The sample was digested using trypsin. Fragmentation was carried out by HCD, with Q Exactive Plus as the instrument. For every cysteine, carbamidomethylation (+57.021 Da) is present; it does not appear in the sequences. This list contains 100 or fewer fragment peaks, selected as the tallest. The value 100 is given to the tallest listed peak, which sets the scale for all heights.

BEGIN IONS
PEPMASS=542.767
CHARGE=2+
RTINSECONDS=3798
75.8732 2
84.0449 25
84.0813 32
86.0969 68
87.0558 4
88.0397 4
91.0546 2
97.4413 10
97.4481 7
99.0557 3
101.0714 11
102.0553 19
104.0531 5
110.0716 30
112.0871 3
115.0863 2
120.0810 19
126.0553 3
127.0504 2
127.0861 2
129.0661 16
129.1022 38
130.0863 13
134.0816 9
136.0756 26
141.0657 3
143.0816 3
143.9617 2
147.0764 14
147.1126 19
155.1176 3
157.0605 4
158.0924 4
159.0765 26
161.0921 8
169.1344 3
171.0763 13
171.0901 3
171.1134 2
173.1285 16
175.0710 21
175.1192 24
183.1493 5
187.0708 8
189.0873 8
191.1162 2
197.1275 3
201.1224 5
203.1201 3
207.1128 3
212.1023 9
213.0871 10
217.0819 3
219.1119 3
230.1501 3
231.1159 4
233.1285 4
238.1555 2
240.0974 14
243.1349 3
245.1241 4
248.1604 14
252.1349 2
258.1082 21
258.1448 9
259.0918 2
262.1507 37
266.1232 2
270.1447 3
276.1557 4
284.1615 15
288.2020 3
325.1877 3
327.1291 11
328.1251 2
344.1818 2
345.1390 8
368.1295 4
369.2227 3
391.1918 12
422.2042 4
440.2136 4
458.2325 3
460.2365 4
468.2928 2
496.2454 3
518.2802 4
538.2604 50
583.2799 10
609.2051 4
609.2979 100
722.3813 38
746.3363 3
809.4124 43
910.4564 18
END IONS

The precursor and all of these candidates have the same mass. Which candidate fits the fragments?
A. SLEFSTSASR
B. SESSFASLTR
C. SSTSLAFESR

Which one? C, SSTSLAFESR. Matches among the b and y ions: 3 for A, 2 for B and 9 for C.

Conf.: 99%
Assignments:
E-H2O immonium: 84.0449
L/I immonium: 86.0969
E immonium: 102.0553
R-NH3 immonium: 112.0871
F immonium: 120.0810
a2: 147.0764
b2-H2O: 157.0605
y1-NH3: 158.0924
internal ST-CO: 161.0921
internal ST-H2O: 171.0763
internal SL-CO: 173.1285
b2: 175.0710
y1: 175.1192
internal ST: 189.0873
internal AF-CO: 191.1162
internal SL: 201.1224
internal ES: 217.0819
internal AF: 219.1119
y2-NH3: 245.1241
b3-H2O: 258.1082
y2: 262.1507
b4-H2O: 345.1390
y3: 391.1918
y4: 538.2604
y5: 609.2979
y6: 722.3813
y7: 809.4124
y8: 910.4564